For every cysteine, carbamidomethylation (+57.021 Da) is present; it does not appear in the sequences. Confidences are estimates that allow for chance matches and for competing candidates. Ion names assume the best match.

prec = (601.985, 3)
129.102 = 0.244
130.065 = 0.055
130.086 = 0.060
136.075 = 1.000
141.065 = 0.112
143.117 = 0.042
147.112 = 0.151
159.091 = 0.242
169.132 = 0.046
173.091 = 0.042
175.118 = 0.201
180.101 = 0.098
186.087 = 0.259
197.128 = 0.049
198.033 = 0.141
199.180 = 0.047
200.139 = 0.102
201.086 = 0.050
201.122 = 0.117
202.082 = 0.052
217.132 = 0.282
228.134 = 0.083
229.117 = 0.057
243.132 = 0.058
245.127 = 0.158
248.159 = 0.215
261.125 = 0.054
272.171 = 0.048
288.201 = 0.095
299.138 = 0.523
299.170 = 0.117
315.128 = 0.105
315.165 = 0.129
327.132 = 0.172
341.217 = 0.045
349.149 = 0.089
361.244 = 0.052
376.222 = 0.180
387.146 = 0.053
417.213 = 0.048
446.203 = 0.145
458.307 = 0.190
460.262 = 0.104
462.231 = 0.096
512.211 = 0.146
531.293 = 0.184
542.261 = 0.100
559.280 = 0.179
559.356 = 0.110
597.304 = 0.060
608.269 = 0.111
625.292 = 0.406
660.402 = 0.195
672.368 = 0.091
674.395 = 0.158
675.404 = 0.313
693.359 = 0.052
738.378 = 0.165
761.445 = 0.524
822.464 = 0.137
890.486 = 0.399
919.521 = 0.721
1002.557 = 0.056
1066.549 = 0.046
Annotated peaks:
y1	147.112
y2	248.159
y3	361.244
y6	675.404
y7	822.464
y8	919.521
y8^2	460.262
y9	1066.549
b2	327.132
b4	512.211
b5	625.292
b6	738.378
y1-H2O	129.102
y1-NH3	130.086
y9-CH4SO	1002.557
b5-NH3	608.269
a2	299.138
a5	597.304
AN internal	186.087
NI-CO internal	200.139
SN internal	202.082
PF-CO internal	217.132
NI internal	228.134
PF internal	245.127
LM(+15.99) internal	261.125
ANI internal	299.170
SNL internal	315.165
NIL internal	341.217
YAN internal	349.149
PFSN internal	446.203
YANI internal	462.231
PFSNLI internal	672.368
Y immonium	136.075
Proposed peptides: {"YYANILM(+15.99)PFSNLITK": "almost certain, 99%"}
Modifications: oxidation on M7 | Calculated monoisotopic mass: 1802.9277 Da | Matched intensity: 62% | Bonds covered: 10 of 14 | Order not shown by the fragments: A3-N4, S10-L12

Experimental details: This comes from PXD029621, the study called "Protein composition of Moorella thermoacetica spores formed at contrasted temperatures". The sample under study is from Moorella thermoacetica ATCC 39073. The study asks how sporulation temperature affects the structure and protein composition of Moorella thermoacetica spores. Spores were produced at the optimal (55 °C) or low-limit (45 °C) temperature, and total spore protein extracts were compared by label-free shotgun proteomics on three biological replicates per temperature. Sample details: strain: ATCC 39073; material: spores; treatment: sporulation at 55 °C; medium: meat liver agar; extract: total spore protein extract. The digest was prepared with trypsin. Acquisition: HCD on Exactive Plus.